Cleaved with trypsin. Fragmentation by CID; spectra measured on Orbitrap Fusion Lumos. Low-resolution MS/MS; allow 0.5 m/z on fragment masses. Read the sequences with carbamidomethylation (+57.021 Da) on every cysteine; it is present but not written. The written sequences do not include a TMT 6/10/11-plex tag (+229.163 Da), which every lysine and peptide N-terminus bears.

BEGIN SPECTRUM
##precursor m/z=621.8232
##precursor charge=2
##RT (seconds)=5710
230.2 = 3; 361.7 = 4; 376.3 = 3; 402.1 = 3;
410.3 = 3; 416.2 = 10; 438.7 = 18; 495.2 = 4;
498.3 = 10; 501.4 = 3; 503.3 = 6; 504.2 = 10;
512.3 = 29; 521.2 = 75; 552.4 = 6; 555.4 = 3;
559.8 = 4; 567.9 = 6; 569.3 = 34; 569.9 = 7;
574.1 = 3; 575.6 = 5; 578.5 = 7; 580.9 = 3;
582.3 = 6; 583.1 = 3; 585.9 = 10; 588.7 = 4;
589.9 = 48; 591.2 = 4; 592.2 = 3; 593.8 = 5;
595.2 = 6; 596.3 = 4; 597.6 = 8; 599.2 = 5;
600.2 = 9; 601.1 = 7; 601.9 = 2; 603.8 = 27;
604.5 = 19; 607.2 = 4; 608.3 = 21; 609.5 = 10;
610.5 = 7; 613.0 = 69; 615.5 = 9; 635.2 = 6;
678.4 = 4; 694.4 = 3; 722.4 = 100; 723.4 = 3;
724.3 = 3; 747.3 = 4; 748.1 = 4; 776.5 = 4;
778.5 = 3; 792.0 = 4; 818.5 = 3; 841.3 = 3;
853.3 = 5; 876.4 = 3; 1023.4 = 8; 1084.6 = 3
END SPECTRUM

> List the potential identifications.
QHLNPGFNS - 0.99

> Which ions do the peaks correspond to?
* 438.7 = b6++
* 495.2 = b2
* 504.2 = y5-NH3
* 512.3 = b7++
* 521.2 = y5
* 569.3 = b8++
* 591.2 = b3-NH3
* 608.3 = b3
* 609.5 = b3 isotope
* 613.0 = prec-H2O++
* 635.2 = y6
* 722.4 = b4
* 723.4 = b4 isotope
* 876.4 = b6
* 1023.4 = b7

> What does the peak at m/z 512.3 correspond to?
m/z: 512.3 | Ion: b7++ | Description: the first 7 residues (QHLNPGF), charge 2+

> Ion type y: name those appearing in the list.
y5 and y6.

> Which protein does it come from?
Bile acid-CoA:amino acid N-acyltransferase (Baat, Q63276), residues 410 to 418.